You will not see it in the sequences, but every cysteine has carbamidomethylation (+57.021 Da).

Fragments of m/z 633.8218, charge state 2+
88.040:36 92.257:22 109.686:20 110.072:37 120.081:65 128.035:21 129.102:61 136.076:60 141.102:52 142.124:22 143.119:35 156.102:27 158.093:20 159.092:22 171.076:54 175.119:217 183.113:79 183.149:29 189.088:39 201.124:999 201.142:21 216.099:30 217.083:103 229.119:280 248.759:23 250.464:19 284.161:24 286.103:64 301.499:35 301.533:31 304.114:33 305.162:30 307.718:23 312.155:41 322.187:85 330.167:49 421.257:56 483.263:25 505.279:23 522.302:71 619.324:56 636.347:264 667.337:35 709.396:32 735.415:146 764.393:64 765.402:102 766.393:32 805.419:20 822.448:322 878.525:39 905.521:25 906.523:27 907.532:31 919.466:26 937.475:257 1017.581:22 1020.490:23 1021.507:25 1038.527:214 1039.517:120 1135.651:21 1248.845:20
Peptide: DLTDSVNTVFR
Estimated confidence: 99%
Mods: none
Error: +3.1 ppm
Backbone bonds with an ion: 9 of 10
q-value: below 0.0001
Measured neutral mass: 1265.629 Da
Order taken from the database: D1-L2
Peak assignments: 175.119 -> y(1); 322.187 -> y(2); 421.257 -> y(3); 522.302 -> y(4); 636.347 -> y(5); 735.415 -> y(6); 822.448 -> y(7); 937.475 -> y(8); 1038.527 -> y(9); 229.119 -> b(2); 330.167 -> b(3); 158.093 -> y(1)-NH3; 305.162 -> y(2)-NH3; 505.279 -> y(4)-NH3; 619.324 -> y(5)-NH3; 805.419 -> y(7)-NH3; 919.466 -> y(8)-H2O; 1021.507 -> y(9)-NH3; 312.155 -> b(3)-H2O; 88.040 -> a(1); 201.124 -> a(2); 189.088 -> int. TD-CO; 216.099 -> int. NT; 217.083 -> int. TD; 286.103 -> int. TDS-H2O; 304.114 -> int. TDS; 120.081 -> F immonium

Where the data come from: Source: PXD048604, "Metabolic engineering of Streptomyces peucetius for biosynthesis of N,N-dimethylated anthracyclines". Origin (species): Streptomyces peucetius subsp. caesius. Digestion: trypsin. Data were collected with HCD fragmentation on Q Exactive HF.